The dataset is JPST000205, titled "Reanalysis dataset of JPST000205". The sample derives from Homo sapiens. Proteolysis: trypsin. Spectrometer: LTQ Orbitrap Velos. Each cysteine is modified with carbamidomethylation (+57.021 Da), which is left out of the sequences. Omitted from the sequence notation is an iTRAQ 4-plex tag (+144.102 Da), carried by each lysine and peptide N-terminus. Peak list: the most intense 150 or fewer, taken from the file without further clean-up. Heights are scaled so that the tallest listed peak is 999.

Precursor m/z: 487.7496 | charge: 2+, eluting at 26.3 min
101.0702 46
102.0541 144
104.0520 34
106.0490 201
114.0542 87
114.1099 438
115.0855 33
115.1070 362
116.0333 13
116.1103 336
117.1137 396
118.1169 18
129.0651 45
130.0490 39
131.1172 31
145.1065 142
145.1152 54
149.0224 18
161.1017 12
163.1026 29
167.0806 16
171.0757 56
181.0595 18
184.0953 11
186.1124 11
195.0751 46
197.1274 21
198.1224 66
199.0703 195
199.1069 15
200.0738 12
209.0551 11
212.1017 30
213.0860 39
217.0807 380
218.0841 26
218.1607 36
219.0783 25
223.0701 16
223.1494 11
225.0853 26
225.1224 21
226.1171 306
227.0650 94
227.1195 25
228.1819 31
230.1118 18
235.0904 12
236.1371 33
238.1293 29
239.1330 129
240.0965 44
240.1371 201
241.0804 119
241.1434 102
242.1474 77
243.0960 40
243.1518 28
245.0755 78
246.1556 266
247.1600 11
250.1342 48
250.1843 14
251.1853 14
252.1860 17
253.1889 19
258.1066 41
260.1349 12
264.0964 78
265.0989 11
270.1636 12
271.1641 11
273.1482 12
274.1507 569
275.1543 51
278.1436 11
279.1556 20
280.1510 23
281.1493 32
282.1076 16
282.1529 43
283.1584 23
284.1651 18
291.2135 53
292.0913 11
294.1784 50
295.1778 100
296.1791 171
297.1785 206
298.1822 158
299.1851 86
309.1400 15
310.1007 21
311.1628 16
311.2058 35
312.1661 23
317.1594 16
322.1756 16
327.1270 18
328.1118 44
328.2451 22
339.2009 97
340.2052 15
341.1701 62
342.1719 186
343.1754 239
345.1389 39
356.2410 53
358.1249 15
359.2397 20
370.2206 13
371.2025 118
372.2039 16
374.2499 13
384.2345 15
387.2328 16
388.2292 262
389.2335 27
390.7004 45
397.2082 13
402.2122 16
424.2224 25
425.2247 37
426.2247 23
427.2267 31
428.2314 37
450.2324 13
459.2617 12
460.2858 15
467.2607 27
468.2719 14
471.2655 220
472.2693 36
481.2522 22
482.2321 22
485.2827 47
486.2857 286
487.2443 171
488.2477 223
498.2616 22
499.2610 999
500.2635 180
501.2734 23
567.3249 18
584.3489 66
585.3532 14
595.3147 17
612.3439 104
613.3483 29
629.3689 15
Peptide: EPQLQES, probability 90%
Elemental formula: C38[13C]3H67N10[15N]O16 | Error: +0.8 ppm | Explained intensity: 46% | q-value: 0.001 | From protein: UDP-N-acetylhexosamine pyrophosphorylase-like protein 1 (UAP1L1, Q3KQV9) | Taxon: Homo sapiens | Measured neutral mass: 973.485 Da | Stretches of unproven order: none
Fragment annotation:
101.07,immonium Q
102.05,immonium E
106.05,y1+
114.11,tag reporter
115.11,tag reporter
116.11,tag reporter
117.11,tag reporter
118.12,tag reporter iso1
217.08,y2-H2O+
218.08,y2-H2O+ iso1
235.09,y2+
246.16,a1+
247.16,a1+ iso1
274.15,b1+
275.15,b1+ iso1
339.20,internal-PQL
340.21,internal-PQL iso1
345.14,y3-H2O+
371.20,b2+
372.20,b2+ iso1
467.26,internal-PQLQ
471.27,a3+
472.27,a3+ iso1
481.25,b3-H2O+
482.23,b3-NH3+
499.26,b3+
500.26,b3+ iso1
584.35,a4+
585.35,a4+ iso1
595.31,b4-NH3+
612.34,b4+
613.35,b4+ iso1